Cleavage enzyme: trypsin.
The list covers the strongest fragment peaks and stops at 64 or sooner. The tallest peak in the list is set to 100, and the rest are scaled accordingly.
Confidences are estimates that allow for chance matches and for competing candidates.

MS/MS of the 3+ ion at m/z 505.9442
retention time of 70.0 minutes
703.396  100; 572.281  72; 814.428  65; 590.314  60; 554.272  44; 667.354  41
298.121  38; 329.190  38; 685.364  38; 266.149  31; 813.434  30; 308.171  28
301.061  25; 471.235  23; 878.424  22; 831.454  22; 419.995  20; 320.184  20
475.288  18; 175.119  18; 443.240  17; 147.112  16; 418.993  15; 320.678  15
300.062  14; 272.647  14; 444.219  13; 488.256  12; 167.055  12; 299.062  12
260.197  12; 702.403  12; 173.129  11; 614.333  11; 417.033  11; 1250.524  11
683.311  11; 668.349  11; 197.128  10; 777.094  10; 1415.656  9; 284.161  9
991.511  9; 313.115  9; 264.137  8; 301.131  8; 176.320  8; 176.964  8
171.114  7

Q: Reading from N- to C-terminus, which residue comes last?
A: Lysine, symbol K.

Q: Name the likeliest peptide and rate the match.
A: AVHYTLQLDNTIK
Certainty: 0.99

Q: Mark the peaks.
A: 147.112 y1; 171.114 b2; 260.197 y2; 301.131 internal-HY; 308.171 b3; 443.240 a4; 471.235 b4; 475.288 y4; 554.272 b5-H2O; 572.281 b5; 590.314 y5; 667.354 b6-H2O; 685.364 b6; 703.396 y6; 813.434 b7; 814.428 y7-NH3; 831.454 y7

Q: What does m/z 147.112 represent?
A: At m/z 147.112 the ion is y1, which denotes the last residue (K), charge 1+.